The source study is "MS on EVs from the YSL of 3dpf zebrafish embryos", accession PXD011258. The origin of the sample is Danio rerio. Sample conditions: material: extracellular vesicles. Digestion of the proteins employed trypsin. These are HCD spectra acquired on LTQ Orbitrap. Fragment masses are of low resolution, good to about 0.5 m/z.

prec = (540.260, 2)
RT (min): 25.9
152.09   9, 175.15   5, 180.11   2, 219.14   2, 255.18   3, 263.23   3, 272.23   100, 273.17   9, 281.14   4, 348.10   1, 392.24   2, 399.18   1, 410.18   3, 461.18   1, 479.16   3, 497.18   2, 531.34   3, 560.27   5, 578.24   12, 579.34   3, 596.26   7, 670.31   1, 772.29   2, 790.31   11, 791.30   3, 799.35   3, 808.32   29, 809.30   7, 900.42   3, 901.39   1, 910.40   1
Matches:
1) [Acetyl]-HTESVPDPR (0.90)
Mods: acetylation on the N-terminus | Chemical formula: C45H70N14O17 | Calculated monoisotopic mass: 1078.5043 Da | Share of listed intensity explained: 91% | Cleavages seen: 7 of 8 | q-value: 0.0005 | Source protein: Calcium-transporting ATPase (atp2a1, Q642Z0) | Taxon: Danio rerio | Residues whose order the peaks leave open: P6-D7
Peak annotations: 272.23 (y2) | 808.32 (b7) | 578.24 (b5-H2O) | 790.31 (b7-H2O) | 152.09 (a1) | 596.26 (b5) | 809.30 (b7 13C) | 175.15 (y1) | 281.14 (b2) | 799.35 (y7) | 479.16 (b4-H2O) | 791.30 (b7-H2O 13C) | 263.23 (b2-H2O) | 900.42 (y8) | 255.18 (y2-NH3) | 579.34 (b5-H2O 13C) | 531.34 (precursor-H2O²⁺) | 410.18 (b3) | 392.24 (b3-H2O) | 497.18 (b4) | 180.11 (b1) | 670.31 (y6) | 901.39 (y8 13C)